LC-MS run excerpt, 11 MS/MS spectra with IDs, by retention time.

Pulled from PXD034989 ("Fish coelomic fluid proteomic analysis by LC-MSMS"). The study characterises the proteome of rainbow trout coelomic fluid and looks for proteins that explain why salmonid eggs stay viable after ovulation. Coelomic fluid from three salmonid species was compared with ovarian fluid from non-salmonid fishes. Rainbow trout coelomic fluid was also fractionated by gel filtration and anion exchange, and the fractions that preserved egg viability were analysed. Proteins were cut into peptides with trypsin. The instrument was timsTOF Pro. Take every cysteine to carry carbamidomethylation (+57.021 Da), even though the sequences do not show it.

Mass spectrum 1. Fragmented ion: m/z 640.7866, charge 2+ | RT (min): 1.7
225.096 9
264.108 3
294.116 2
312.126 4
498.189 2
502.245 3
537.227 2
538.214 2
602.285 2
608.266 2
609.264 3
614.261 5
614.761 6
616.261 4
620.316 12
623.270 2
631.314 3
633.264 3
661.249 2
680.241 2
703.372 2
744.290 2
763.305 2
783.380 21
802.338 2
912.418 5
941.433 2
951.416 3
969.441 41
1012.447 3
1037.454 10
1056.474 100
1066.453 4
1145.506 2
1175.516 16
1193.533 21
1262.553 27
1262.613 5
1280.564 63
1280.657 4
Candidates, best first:
1. SHSGEYTCIAR (very high)
Intensity explained: 76%
Fragment ions: {"y5": 620.316, "y6": 783.380, "y7": 912.418, "y8": 969.441, "y9": 1056.474, "y10": 1193.533, "b2": 225.096, "b3": 312.126, "b5": 498.189, "b6": 661.249, "y4-NH3": 502.245, "y8-H2O": 951.416, "y10-H2O": 1175.516, "b3-H2O": 294.116, "b7-H2O": 744.290, "a6": 633.264, "p": 1280.564}

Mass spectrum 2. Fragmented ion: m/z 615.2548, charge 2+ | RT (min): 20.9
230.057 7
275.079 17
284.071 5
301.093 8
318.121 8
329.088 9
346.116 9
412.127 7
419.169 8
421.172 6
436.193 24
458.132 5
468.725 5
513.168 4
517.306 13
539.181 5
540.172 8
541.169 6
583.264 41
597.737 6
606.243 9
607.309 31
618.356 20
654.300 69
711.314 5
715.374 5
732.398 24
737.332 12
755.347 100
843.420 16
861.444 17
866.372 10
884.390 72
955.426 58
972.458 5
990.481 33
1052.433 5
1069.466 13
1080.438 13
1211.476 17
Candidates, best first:
1. CNAETAFTCR (very high)
Intensity explained: 64%
Fragment ions: {"y3": 436.193, "y4": 583.264, "y5": 654.300, "y6": 755.347, "y7": 884.390, "y8": 955.426, "y9": 1069.466, "b2": 275.079, "b3": 346.116, "y3-NH3": 419.169, "y6-H2O": 737.332, "y7-H2O": 866.372, "y9-NH3": 1052.433, "b3-NH3": 329.088, "b4-NH3": 458.132, "a3": 318.121, "p-H2O++": 606.243}

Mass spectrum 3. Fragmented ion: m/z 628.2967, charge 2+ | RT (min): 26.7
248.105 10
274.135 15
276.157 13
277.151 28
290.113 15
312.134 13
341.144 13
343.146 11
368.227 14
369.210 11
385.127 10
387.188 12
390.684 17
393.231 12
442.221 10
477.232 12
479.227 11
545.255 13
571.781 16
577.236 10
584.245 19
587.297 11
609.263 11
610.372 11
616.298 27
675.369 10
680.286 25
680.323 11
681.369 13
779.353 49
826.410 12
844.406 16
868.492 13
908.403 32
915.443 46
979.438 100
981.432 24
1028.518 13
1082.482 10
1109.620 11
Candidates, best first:
1. YLAEVAM[+15.9949]GEEK (very high)
Intensity explained: 51%
Fragment ions: {"y2": 276.157, "y5": 609.263, "y6": 680.286, "y7": 779.353, "y8": 908.403, "y9": 979.438, "b2": 277.151, "b4": 477.232, "y3-H2O": 387.188, "y5-CH4SO": 545.255, "y8-CH4SO": 844.406, "y9-CH4SO": 915.443, "y10-CH4SO": 1028.518}

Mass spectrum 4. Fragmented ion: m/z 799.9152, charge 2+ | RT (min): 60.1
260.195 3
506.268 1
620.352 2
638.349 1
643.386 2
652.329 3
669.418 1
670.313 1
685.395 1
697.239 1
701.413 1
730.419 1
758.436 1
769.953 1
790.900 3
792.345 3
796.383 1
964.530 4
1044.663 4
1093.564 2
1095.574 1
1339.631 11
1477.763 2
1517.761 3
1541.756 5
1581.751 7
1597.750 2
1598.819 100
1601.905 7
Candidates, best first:
1. RIPLYSAYEMDIK (high)
Intensity explained: 72%
Fragment ions: {"y2": 260.195, "y4": 506.268, "b5": 643.386, "b6": 730.419, "b8": 964.530, "b9": 1093.564, "b11": 1339.631, "b11++": 670.313, "p-H2O++": 790.900, "p": 1598.819}

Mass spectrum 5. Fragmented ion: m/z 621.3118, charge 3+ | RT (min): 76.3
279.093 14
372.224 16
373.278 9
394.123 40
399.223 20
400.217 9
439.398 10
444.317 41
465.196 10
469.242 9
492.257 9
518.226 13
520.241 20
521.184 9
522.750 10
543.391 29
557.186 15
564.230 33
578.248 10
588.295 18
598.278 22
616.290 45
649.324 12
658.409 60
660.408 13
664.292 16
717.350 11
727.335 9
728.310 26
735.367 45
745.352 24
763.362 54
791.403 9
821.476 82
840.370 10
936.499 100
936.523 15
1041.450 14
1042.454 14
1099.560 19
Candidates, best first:
1. DKGVSEFYDYDVALLK (very high)
Intensity explained: 70%
Fragment ions: {"y3": 373.278, "y4": 444.317, "y6": 658.409, "y7": 821.476, "y8": 936.499, "y9": 1099.560, "b4": 400.217, "b6": 616.290, "b7": 763.362, "b9": 1041.450, "b5-H2O": 469.242, "b6-H2O": 598.278, "b7-H2O": 745.352, "a4": 372.224, "a6": 588.295, "a7": 735.367, "int DYD": 394.123, "int DVAL": 399.223, "int YDYD": 557.186, "b9 13C": 1042.454}

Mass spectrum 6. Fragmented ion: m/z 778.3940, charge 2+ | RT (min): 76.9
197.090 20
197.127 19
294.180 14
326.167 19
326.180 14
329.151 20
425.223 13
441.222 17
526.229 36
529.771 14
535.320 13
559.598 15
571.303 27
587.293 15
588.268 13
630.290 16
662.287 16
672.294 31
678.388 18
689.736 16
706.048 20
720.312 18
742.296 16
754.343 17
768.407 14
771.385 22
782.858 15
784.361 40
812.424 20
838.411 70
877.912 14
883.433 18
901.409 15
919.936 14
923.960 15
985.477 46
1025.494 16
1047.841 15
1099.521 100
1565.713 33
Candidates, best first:
1. ITEINFVNEAMFK (high)
Intensity explained: 34%
Fragment ions: {"y2": 294.180, "y3": 425.223, "y7": 838.411, "y8": 985.477, "y9": 1099.521, "b5": 571.303, "b2-H2O": 197.127, "b3-H2O": 326.167}

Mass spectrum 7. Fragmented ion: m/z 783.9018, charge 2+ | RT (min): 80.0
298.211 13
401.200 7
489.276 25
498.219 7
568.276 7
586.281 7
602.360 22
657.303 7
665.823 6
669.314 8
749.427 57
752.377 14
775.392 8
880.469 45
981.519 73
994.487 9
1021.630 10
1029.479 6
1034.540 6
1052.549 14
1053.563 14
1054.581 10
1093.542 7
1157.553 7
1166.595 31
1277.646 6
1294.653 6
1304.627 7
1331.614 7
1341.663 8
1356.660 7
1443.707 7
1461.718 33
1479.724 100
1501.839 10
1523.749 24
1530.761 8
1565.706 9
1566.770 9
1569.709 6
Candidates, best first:
1. GTLENATMFLSNLR (very high)
Intensity explained: 47%
Fragment ions: {"y4": 489.276, "y5": 602.360, "y6": 749.427, "y7": 880.469, "y8": 981.519, "y9": 1052.549, "y10": 1166.595, "b4": 401.200, "b6": 586.281, "y9-H2O": 1034.540, "b5-NH3": 498.219, "b6-H2O": 568.276, "b7-H2O": 669.314, "p-NH3++": 775.392}
Probably co-isolated: LLALYETISQAM[+15.9949]KA/2 at m/z 784.43, with b3 298.211, y9 994.487, y10 1157.553, y12 1341.663

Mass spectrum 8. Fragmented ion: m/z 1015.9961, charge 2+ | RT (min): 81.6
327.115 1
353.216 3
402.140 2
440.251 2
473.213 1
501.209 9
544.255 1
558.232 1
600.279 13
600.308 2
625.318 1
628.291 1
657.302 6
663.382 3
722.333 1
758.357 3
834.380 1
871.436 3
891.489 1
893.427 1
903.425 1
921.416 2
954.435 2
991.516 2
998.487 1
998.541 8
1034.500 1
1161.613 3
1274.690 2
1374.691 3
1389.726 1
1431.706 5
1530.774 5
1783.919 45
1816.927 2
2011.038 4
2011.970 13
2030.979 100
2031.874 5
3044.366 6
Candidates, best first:
1. CSPGVVGPAEADIDFDIIR (high)
Intensity explained: 74%
Fragment ions: {"y5": 663.382, "y7": 891.489, "y12": 1374.691, "y13": 1431.706, "y14": 1530.774, "y17": 1783.919, "b4": 402.140, "b5": 501.209, "b6": 600.279, "b7": 657.302, "b10": 954.435, "b3-H2O": 327.115, "a5": 473.213, "p": 2030.979, "int PGVV": 353.216}
Probably co-isolated: ISDIDVDLYPVDNDVIVK/2 at m/z 1016.51, with b7 758.357, b8 871.436, y9 998.541, b9 1034.500, y10 1161.613, y11 1274.690, y12 1389.726

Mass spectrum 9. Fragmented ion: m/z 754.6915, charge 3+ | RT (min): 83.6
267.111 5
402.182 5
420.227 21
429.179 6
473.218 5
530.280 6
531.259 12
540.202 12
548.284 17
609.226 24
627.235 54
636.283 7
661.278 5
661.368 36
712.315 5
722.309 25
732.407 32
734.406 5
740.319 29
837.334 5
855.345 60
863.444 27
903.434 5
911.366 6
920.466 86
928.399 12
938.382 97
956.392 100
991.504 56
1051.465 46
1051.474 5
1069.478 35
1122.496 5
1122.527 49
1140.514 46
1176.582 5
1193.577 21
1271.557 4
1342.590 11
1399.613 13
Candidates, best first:
1. HEASDSIDTLAMAGMALQCLK (very high)
Intensity explained: 91%
Fragment ions: {"y3": 420.227, "y4": 548.284, "y5": 661.368, "y6": 732.407, "y7": 863.444, "y8": 920.466, "y9": 991.504, "y11": 1193.577, "b2": 267.111, "b5": 540.202, "b6": 627.235, "b7": 740.319, "b8": 855.345, "b9": 956.392, "b10": 1069.478, "b11": 1140.514, "b12": 1271.557, "b12++": 636.283, "b13": 1342.590, "b14": 1399.613, "y4-NH3": 531.259, "y8-NH3": 903.434, "b6-H2O": 609.226, "b7-H2O": 722.309, "b8-H2O": 837.334, "b9-H2O": 938.382, "b10-H2O": 1051.465, "b11-H2O": 1122.496, "a9": 928.399, "int LQC": 402.182, "int ALQC": 473.218}

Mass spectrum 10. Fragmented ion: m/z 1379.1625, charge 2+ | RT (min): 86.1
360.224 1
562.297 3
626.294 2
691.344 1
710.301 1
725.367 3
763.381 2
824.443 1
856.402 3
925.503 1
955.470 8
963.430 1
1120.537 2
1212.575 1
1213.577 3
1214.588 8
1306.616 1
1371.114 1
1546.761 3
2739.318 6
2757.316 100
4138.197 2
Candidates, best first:
1. FLYMAVMVQEPTGGITQEAEMANVK (high)
Intensity explained: 80%
Fragment ions: {"y3": 360.224, "y5": 562.297, "y6": 691.344, "y10": 1120.537, "b5": 626.294, "b6": 725.367, "b7": 856.402, "b8": 955.470, "b10": 1212.575, "p": 2757.316}

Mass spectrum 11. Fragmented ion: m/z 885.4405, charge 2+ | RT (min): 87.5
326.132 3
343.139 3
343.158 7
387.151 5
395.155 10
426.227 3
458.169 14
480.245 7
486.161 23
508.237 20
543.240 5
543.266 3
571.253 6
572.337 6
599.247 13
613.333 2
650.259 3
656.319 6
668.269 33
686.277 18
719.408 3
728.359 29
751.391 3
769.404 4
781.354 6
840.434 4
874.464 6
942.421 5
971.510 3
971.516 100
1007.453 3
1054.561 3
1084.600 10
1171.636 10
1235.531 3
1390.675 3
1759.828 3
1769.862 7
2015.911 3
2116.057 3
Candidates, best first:
1. [-17.0265]-QVDCLSLPPATFVDPK (high)
Intensity explained: 63%
Fragment ions: {"y8": 874.464, "y9": 971.516, "y10": 1084.600, "y11": 1171.636, "b3": 326.132, "b4": 486.161, "b5": 599.247, "b6": 686.277, "b6-H2O": 668.269, "b7-H2O": 781.354, "a4": 458.169, "a5": 571.253, "p": 1769.862, "int PPATFV": 613.333}